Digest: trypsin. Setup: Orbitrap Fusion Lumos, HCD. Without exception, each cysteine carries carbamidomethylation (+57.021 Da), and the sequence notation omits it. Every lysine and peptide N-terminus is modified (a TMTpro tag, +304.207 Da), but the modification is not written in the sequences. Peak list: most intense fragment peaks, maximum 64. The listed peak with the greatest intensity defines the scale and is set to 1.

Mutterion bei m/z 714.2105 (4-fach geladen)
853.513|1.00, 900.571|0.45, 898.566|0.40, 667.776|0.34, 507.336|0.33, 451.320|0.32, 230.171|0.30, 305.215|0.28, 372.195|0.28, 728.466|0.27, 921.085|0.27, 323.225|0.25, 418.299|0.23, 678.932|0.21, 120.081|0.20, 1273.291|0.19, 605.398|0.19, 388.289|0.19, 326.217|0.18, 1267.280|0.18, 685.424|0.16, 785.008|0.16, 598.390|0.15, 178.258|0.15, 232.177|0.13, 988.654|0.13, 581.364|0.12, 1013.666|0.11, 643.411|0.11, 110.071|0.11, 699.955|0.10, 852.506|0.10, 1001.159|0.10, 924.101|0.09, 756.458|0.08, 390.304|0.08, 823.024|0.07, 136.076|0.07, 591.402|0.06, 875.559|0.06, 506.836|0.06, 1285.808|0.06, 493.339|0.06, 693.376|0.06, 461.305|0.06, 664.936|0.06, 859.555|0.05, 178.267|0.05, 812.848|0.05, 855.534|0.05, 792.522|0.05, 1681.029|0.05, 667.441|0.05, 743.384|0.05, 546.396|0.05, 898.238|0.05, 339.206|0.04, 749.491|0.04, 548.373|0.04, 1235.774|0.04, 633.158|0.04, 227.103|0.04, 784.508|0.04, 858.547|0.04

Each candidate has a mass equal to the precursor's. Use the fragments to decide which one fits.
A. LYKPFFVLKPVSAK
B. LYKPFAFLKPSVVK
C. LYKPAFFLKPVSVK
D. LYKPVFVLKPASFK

LYKPVFVLKPASFK, candidate D. Matched ions (b and y): 7 for A, 7 for B, 7 for C and 22 for D.

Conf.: almost certain, 99%
Peak annotations:
451.320  y1
598.390  y2
685.424  y3
756.458  y4
853.513  y5
1285.808  y6
643.411  y6++
699.955  y7++
749.491  y8++
823.024  y9++
921.085  y11++
812.848  y13+++
418.299  b1
581.364  b2
1013.666  b3
507.336  b3++
605.398  b5++
678.932  b6++
728.466  b7++
785.008  b8++
1001.159  b9++
667.776  b9+++
390.304  a1
546.396  internal LK
988.654  internal PVFVLK
120.081  immonium F
136.076  immonium Y
305.215  tag ion